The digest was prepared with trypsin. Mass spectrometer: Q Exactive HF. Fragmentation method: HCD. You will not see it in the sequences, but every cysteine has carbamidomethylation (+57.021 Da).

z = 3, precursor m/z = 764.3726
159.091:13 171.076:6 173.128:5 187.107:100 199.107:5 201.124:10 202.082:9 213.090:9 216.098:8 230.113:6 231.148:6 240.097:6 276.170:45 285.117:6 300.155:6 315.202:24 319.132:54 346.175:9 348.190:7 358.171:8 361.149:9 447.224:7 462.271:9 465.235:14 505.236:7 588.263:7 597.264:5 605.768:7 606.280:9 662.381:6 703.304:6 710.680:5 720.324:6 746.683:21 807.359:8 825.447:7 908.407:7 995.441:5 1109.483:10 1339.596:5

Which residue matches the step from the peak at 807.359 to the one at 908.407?
The two peaks differ by 101.048; this matches threonine (T), residue mass 101.048.

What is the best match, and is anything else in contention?
KNDFTNSTSNTQQYSIFKPA
Match confidence: 99%
Competing matches: none in contention

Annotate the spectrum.
y2	187.107
int. FK	276.170
y3	315.202
int. SI	201.124
b10	1109.483
int. NS	202.082
b5	606.280
y4	462.271
b3	358.171
int. TN	216.098
b7	807.359
b8	908.407
b4	505.236
b11(2+)	605.768
int. SIF	348.190
y7	825.447
int. TQ	230.113
y6	662.381
b6	720.324
b3-NH3(2+)	171.076
b6-NH3	703.304
b9	995.441
int. SI-CO	173.128

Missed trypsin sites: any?
missed=1; after K1.